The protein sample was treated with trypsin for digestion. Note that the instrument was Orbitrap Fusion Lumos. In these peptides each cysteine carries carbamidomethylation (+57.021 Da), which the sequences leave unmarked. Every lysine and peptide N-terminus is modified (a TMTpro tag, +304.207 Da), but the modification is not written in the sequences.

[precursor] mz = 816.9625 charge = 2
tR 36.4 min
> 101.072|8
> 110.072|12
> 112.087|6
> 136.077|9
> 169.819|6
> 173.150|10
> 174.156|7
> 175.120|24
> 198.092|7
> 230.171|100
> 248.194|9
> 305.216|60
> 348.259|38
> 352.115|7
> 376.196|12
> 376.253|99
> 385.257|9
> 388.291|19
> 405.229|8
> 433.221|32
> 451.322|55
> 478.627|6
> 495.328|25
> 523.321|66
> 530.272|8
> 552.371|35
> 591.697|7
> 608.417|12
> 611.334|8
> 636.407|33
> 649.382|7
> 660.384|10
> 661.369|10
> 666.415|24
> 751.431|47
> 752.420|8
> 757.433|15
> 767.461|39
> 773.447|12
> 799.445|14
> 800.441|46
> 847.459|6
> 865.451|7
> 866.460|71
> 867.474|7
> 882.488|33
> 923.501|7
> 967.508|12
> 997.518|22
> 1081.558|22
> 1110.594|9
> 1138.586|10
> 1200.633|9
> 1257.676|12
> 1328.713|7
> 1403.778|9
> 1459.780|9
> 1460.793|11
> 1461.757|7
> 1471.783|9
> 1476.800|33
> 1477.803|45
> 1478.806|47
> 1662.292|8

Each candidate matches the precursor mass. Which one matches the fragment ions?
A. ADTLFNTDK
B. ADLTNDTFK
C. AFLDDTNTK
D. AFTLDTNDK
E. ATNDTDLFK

Option C.

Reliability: high, 99%
Identified fragments: 451.322 [y_1], 552.371 [y_2], 666.415 [y_3], 767.461 [y_4], 882.488 [y_5], 997.518 [y_6], 1110.594 [y_7], 1257.676 [y_8], 376.253 [b_1], 523.321 [b_2], 636.407 [b_3], 751.431 [b_4], 866.460 [b_5], 967.508 [b_6], 1081.558 [b_7], 649.382 [y_3-NH3], 348.259 [a_1], 495.328 [a_2], 608.417 [a_3], 305.216 [intact tag]